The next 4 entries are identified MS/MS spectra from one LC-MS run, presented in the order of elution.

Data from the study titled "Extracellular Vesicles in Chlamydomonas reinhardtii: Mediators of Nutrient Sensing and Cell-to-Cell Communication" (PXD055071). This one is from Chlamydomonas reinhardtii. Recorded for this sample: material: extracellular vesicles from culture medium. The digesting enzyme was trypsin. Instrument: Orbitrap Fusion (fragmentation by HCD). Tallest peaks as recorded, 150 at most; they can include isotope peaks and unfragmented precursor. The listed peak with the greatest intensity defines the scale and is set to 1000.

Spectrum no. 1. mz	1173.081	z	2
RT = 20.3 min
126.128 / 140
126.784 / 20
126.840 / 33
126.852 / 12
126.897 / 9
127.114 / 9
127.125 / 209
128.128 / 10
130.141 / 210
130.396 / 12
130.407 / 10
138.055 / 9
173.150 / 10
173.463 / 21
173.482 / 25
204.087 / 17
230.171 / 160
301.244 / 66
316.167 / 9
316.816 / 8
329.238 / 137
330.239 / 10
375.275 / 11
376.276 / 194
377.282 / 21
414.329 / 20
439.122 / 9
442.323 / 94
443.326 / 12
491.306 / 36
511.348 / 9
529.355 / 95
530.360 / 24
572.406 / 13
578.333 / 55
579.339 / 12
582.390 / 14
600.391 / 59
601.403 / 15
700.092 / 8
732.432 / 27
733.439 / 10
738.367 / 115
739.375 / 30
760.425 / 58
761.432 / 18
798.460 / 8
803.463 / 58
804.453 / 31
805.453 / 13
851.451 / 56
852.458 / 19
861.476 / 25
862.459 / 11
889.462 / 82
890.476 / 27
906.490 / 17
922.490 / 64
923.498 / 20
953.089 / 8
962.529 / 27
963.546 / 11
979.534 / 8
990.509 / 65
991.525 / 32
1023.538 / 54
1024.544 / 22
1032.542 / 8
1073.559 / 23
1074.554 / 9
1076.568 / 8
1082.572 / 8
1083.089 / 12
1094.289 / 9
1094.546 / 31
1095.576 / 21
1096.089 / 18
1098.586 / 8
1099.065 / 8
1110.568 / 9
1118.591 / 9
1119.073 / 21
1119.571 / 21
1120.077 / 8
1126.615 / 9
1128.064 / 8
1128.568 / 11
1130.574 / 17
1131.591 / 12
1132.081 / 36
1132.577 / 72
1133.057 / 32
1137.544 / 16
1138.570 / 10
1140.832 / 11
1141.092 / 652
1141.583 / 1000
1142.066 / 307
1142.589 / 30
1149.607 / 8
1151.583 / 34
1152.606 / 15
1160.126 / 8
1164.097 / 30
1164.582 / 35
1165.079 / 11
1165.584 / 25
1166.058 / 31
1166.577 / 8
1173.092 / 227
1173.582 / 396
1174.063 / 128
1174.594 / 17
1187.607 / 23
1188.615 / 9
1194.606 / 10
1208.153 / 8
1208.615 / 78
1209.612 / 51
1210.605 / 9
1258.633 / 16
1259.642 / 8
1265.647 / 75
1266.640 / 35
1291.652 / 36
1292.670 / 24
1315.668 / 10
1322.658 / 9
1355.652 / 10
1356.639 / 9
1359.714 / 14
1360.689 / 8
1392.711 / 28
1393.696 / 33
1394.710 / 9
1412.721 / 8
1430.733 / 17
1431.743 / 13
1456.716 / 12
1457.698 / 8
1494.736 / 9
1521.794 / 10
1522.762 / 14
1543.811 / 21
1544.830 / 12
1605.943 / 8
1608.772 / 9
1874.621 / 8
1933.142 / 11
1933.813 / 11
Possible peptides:
1) [TMT6plex]-VLSAC[Carbamidomethyl]ETM[Oxidation]GGATAIC[Carbamidomethyl]SDK[TMT6plex] 99%
PTMs: a TMT 6/10/11-plex tag on the N-terminus, carbamidomethylation on C5, oxidation on M8, carbamidomethylation on C15 and a TMT 6/10/11-plex tag on K18
Molecular formula: C90[13C]8H167N23[15N]2O34S3
Observed mass: 2344.147 Da
Identified fragments:
376.276 → y(1)+
491.306 → y(2)+
578.333 → y(3)+
738.367 → y(4)+
851.451 → y(5)+
922.490 → y(6)+
1023.538 → y(7)+
1151.583 → y(9)+
1208.615 → y(10)+
1355.652 → y(11)+
1456.716 → y(12)+
329.238 → b(1)+
442.323 → b(2)+
529.355 → b(3)+
600.391 → b(4)+
760.425 → b(5)+
889.462 → b(6)+
990.509 → b(7)+
1137.544 → b(8)+
1494.736 → b(13)+
1076.568 → y(8)-H2O+
1291.652 → y(11)-CH4SO+
511.348 → b(3)-H2O+
582.390 → b(4)-H2O+
1130.574 → b(9)-CH4SO+
1258.633 → b(11)-CH4SO+
301.244 → a(1)+
414.329 → a(2)+
732.432 → a(5)+
861.476 → a(6)+
1164.582 → precursor-NH3++
230.171 → intact tag
126.128 → reporter ion
127.125 → reporter ion
128.128 → reporter ion
130.141 → reporter ion
330.239 → b(1)+ iso1
377.282 → y(1)+ iso1
443.326 → b(2)+ iso1
530.360 → b(3)+ iso1
579.339 → y(3)+ iso1
733.439 → a(5)+ iso1
739.375 → y(4)+ iso1
761.432 → b(5)+ iso1
852.458 → y(5)+ iso1
923.498 → y(6)+ iso1
1024.544 → y(7)+ iso1
1165.079 → precursor-NH3++ iso1
1165.584 → precursor-NH3++ iso2
1209.612 → y(10)+ iso1
1210.605 → y(10)+ iso2
1259.642 → b(11)-CH4SO+ iso1

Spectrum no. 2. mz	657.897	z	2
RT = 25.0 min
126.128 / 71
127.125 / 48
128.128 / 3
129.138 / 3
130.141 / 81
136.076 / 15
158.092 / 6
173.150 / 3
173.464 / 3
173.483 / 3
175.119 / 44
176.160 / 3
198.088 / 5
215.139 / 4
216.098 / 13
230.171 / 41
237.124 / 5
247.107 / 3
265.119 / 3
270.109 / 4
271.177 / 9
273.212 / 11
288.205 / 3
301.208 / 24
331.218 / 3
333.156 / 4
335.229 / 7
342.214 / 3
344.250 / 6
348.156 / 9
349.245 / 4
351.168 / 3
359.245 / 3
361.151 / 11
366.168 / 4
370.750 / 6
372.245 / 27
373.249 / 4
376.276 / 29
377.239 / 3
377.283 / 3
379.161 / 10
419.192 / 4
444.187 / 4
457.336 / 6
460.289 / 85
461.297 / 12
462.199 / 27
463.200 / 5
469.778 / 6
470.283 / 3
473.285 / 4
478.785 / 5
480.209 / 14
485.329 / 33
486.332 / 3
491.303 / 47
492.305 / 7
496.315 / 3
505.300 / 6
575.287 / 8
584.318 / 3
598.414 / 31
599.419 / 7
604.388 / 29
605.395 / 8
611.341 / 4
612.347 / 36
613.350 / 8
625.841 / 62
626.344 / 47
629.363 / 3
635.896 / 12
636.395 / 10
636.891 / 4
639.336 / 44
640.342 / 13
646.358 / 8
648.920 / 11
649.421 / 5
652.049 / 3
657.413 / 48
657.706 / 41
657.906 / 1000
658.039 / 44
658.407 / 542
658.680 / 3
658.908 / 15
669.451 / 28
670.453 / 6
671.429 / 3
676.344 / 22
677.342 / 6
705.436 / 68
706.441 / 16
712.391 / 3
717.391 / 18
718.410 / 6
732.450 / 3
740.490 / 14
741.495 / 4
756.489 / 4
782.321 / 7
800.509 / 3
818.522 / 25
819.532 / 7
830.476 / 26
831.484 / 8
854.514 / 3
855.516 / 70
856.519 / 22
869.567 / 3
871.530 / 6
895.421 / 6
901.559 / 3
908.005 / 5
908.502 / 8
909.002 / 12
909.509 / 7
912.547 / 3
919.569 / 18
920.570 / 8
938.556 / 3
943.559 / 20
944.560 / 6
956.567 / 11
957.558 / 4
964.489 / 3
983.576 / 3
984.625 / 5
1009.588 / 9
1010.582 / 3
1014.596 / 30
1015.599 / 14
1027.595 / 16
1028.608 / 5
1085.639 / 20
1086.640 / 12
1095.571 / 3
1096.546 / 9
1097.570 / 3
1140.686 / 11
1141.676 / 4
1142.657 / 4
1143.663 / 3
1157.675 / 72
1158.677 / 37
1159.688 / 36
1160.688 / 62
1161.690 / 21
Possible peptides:
1) [TMT6plex]-AALLAADTALR 90%
PTMs: a TMT 6/10/11-plex tag on the N-terminus
Molecular formula: C55[13C]4H104N15[15N]O17
Observed mass: 1313.779 Da
Identified fragments:
175.119 → y(1)+
288.205 → y(2)+
359.245 → y(3)+
460.289 → y(4)+
646.358 → y(6)+
717.391 → y(7)+
830.476 → y(8)+
943.559 → y(9)+
1014.596 → y(10)+
301.208 → b(1)+
372.245 → b(2)+
485.329 → b(3)+
598.414 → b(4)+
669.451 → b(5)+
740.490 → b(6)+
855.516 → b(7)+
956.567 → b(8)+
1027.595 → b(9)+
1140.686 → b(10)+
158.092 → y(1)-NH3+
271.177 → y(2)-NH3+
342.214 → y(3)-NH3+
938.556 → b(8)-H2O+
1009.588 → b(9)-H2O+
273.212 → a(1)+
344.250 → a(2)+
457.336 → a(3)+
657.906 → precursor++
230.171 → intact tag
126.128 → reporter ion
127.125 → reporter ion
128.128 → reporter ion
129.138 → reporter ion
130.141 → reporter ion
373.249 → b(2)+ iso1
486.332 → b(3)+ iso1
599.419 → b(4)+ iso1
658.407 → precursor++ iso1
658.908 → precursor++ iso2
670.453 → b(5)+ iso1
741.495 → b(6)+ iso1
831.484 → y(8)+ iso1
856.519 → b(7)+ iso1
944.560 → y(9)+ iso1
1010.582 → b(9)-H2O+ iso1
1015.599 → y(10)+ iso1

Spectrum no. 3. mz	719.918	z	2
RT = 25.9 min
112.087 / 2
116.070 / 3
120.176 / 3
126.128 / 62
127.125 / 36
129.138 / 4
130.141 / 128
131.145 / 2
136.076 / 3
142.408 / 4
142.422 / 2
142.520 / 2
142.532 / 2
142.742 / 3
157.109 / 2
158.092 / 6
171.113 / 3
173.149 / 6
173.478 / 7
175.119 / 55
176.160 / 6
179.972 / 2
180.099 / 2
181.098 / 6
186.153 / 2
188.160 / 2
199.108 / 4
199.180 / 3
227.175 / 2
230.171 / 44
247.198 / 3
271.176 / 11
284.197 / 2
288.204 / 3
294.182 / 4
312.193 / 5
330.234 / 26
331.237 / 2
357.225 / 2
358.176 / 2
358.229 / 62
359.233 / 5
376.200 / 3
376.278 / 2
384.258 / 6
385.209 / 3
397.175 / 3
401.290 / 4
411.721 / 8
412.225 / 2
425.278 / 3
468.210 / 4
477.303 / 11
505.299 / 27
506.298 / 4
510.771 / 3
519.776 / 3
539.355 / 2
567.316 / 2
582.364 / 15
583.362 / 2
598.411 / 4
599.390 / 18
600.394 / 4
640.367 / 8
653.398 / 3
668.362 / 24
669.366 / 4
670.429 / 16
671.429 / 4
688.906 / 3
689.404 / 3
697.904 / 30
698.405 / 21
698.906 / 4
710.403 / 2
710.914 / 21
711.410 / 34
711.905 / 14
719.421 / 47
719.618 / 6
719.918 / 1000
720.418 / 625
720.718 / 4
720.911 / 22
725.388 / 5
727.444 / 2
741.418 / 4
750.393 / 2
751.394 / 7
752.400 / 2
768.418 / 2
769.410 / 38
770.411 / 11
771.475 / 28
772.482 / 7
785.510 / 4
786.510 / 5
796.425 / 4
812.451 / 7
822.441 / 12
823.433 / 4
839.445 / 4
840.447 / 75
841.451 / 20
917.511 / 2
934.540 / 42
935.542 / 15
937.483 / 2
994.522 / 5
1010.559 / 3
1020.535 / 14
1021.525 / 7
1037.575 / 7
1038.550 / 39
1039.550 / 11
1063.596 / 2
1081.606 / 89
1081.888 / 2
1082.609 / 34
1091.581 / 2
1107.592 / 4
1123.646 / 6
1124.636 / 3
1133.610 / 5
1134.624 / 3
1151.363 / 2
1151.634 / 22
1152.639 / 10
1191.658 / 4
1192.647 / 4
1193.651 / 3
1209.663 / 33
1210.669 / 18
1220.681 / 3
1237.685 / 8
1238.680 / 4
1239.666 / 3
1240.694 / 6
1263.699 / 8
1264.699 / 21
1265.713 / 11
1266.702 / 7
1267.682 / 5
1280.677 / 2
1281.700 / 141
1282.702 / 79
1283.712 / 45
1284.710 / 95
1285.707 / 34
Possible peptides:
1) [TMT6plex]-QFYTAPTLLR 99%
PTMs: a TMT 6/10/11-plex tag on the N-terminus
Molecular formula: C65[13C]4H108N15[15N]O17
Observed mass: 1437.821 Da
Identified fragments:
175.119 → y(1)+
288.204 → y(2)+
401.290 → y(3)+
599.390 → y(5)+
670.429 → y(6)+
771.475 → y(7)+
934.540 → y(8)+
1081.606 → y(9)+
358.229 → b(1)+
505.299 → b(2)+
668.362 → b(3)+
769.410 → b(4)+
840.447 → b(5)+
1038.550 → b(7)+
1151.634 → b(8)+
157.109 → y(1)-H2O+
158.092 → y(1)-NH3+
271.176 → y(2)-NH3+
384.258 → y(3)-NH3+
582.364 → y(5)-NH3+
653.398 → y(6)-NH3+
917.511 → y(8)-NH3+
1063.596 → y(9)-H2O+
751.394 → b(4)-H2O+
822.441 → b(5)-H2O+
1020.535 → b(7)-H2O+
1021.525 → b(7)-NH3+
330.234 → a(1)+
477.303 → a(2)+
640.367 → a(3)+
741.418 → a(4)+
812.451 → a(5)+
1010.559 → a(7)+
1123.646 → a(8)+
710.914 → precursor-H2O++
711.410 → precursor-NH3++
719.918 → precursor++
171.113 → int(PT-CO)
181.098 → int(PT-H2O)
199.108 → int(PT)
199.180 → int(LL-CO)
227.175 → int(LL)
294.182 → int(PTL-H2O)
312.193 → int(PTL)
425.278 → int(PTLL)
112.087 → R-NH3 immonium
136.076 → Y immonium
230.171 → intact tag
126.128 → reporter ion
127.125 → reporter ion
129.138 → reporter ion
130.141 → reporter ion
131.145 → reporter ion
331.237 → a(1)+ iso1
359.233 → b(1)+ iso1
506.298 → b(2)+ iso1
583.362 → y(5)-NH3+ iso1
600.394 → y(5)+ iso1
669.366 → b(3)+ iso1
671.429 → y(6)+ iso1
711.905 → precursor-NH3++ iso1
720.418 → precursor++ iso1
752.400 → b(4)-H2O+ iso1
770.411 → b(4)+ iso1
772.482 → y(7)+ iso1
841.451 → b(5)+ iso1
935.542 → y(8)+ iso1
1039.550 → b(7)+ iso1
1082.609 → y(9)+ iso1
1152.639 → b(8)+ iso1

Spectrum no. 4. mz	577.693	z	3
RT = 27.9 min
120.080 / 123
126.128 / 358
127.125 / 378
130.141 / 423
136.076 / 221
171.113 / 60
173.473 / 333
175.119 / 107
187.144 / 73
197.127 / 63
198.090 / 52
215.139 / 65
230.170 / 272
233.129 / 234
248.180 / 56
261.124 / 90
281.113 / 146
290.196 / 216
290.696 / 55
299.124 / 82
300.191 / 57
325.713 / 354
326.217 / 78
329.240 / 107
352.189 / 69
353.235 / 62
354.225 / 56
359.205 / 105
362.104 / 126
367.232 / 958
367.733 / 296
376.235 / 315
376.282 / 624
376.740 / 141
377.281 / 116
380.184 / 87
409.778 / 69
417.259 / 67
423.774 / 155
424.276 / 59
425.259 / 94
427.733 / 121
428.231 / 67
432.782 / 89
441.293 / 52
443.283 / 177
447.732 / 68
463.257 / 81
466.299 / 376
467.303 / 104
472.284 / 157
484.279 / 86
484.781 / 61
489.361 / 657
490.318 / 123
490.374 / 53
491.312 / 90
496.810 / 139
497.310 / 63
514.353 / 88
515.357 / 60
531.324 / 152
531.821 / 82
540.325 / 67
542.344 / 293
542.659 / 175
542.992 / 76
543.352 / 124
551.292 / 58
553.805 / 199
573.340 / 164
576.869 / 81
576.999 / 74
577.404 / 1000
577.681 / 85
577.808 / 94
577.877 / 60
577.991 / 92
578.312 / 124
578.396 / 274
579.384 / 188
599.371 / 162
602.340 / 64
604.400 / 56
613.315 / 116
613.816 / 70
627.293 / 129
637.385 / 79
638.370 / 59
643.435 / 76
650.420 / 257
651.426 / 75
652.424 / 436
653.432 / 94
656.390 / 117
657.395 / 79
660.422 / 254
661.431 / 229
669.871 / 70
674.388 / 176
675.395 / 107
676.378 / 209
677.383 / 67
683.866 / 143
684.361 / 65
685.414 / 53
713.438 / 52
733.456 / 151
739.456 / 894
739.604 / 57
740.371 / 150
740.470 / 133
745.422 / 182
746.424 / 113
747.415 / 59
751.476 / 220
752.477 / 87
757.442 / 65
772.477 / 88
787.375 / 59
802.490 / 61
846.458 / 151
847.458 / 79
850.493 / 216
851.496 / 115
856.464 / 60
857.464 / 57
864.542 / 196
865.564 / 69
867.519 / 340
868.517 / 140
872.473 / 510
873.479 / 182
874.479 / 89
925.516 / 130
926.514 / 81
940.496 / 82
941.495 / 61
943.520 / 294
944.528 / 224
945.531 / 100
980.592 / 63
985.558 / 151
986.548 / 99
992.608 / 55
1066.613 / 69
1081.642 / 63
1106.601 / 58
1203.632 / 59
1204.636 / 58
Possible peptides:
1) [TMT6plex]-VHLATLQSYLK[TMT6plex] 99%
PTMs: a TMT 6/10/11-plex tag on the N-terminus and a TMT 6/10/11-plex tag on K11
Molecular formula: C75[13C]8H137N17[15N]2O20
Observed mass: 1730.057 Da
Identified fragments:
376.282 → y(1)+
489.361 → y(2)+
652.424 → y(3)+
739.456 → y(4)+
867.519 → y(5)+
980.592 → y(6)+
1081.642 → y(7)+
329.240 → b(1)+
466.299 → b(2)+
579.384 → b(3)+
290.196 → b(3)++
650.420 → b(4)+
325.713 → b(4)++
751.476 → b(5)+
376.235 → b(5)++
864.542 → b(6)+
432.782 → b(6)++
992.608 → b(7)+
496.810 → b(7)++
540.325 → b(8)++
850.493 → y(5)-NH3+
425.259 → y(5)-H2O++
733.456 → b(5)-H2O+
367.232 → b(5)-H2O++
423.774 → b(6)-H2O++
531.324 → b(8)-H2O++
187.144 → int(TL-CO)
197.127 → int(TL-H2O)
215.139 → int(TL)
136.076 → Y immonium
230.170 → intact tag
126.128 → reporter ion
127.125 → reporter ion
130.141 → reporter ion
290.696 → b(3)++ iso1
326.217 → b(4)++ iso1
367.733 → b(5)-H2O++ iso1
376.740 → b(5)++ iso1
424.276 → b(6)-H2O++ iso1
467.303 → b(2)+ iso1
497.310 → b(7)++ iso1
531.821 → b(8)-H2O++ iso1
651.426 → b(4)+ iso1
653.432 → y(3)+ iso1
752.477 → b(5)+ iso1
851.496 → y(5)-NH3+ iso1
868.517 → y(5)+ iso1